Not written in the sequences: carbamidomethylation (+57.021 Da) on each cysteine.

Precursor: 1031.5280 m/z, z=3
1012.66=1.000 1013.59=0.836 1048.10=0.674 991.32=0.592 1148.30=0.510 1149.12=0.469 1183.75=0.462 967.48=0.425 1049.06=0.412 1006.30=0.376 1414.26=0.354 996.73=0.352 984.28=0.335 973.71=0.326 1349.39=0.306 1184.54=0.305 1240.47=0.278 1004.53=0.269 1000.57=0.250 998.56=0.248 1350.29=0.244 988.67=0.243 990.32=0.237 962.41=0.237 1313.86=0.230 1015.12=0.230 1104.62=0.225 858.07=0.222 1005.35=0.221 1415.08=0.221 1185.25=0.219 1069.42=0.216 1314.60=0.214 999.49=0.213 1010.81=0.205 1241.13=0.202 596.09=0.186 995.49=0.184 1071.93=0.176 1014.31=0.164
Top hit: EHEAFLASLAGAQEDFNYLLELDKQIK [high]
Modifications: none
Theoretical neutral mass: 3091.5502 Da
Share of listed intensity explained: 36%
Bond coverage: 9 of 26
Neutral mass: 3091.562 Da
Order not fixed by the main ion series: E1-E3, A12-K27
Assignments: y17++ 1012.66, y18++ 1048.10, y20++ 1148.30, y21++ 1183.75, y16++ 984.28, y24++ 1349.39, y22++ 1240.47, b9+ 998.56, b18-H2O++ or y26+++ 988.67, y23++ 1313.86, y19++ 1104.62, b10+ 1069.42

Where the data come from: Cleaved with trypsin. Note that fragmentation was by CID. Fragment masses are of low resolution, good to about 0.5 m/z.